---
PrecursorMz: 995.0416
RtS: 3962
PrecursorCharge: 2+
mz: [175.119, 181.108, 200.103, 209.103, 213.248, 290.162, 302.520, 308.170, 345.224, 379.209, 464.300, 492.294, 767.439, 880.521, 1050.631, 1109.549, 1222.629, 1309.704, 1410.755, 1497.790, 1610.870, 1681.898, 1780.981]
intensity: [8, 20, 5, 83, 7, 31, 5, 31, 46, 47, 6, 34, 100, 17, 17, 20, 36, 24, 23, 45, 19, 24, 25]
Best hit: HAVAISTGSDAVIPPIDGLR - firm
Modifications: none; Calculated mass: 1988.0691 Da; Mass error: -0.2 ppm; Backbone bonds with an ion: 11 of 19; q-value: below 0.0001; Measured neutral mass: 1988.069 Da; Residues whose order the peaks leave open: H1-A2, G8-D10, A11-V12, P14-D17, G18-L19
Annotation:
175.119: y1
181.108: a2
209.103: b2
290.162: b3-H2O
308.170: b3
345.224: y3
379.209: b4
464.300: a5
492.294: b5
767.439: y7
880.521: y8
1050.631: y10
1109.549: b12
1222.629: b13
1309.704: y13
1410.755: y14
1497.790: y15
1610.870: y16
1681.898: y17
1780.981: y18

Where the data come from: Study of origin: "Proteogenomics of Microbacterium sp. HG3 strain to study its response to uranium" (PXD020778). The specimen is from Microbacterium sp. Sample conditions: strain: HG3. Digestion enzyme: trypsin. The instrument was Q Exactive HF.